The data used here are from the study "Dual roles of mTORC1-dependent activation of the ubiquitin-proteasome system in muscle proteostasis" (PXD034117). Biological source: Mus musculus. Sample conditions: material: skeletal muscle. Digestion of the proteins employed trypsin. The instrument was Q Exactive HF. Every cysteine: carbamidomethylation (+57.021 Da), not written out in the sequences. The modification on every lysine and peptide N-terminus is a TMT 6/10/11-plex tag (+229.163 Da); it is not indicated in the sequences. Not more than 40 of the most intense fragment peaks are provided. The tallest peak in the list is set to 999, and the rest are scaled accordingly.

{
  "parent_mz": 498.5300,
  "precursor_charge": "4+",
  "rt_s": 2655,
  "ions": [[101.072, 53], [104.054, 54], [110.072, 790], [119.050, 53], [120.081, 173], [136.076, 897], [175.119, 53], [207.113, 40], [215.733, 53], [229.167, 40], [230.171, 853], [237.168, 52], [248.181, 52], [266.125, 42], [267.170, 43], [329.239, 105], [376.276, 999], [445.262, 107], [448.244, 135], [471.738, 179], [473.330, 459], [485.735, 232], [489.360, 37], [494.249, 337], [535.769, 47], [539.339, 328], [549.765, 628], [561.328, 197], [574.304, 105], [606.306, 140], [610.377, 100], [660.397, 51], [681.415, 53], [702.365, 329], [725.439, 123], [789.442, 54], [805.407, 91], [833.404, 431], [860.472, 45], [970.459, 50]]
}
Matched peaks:
101.072: imm(Q)
104.054: imm(M)
110.072: imm(H)
136.076: imm(Y)
230.171: whole tag
266.125: int. HQ
376.276: y1
445.262: b2
485.735: b6^2
539.339: y2
549.765: b7^2
574.304: b3
606.306: b8^2
610.377: y3
681.415: y4
702.365: b4
805.407: a5
833.404: b5
970.459: b6
Best candidate: TNEQMHQLVAAYK, fairly confident, 90%
Modifications: only the fixed ones
Calculated monoisotopic mass: 1990.0712 Da
Error: +9.9 ppm
Neutral mass: 1990.091 Da
Order not shown by the fragments: T1-N2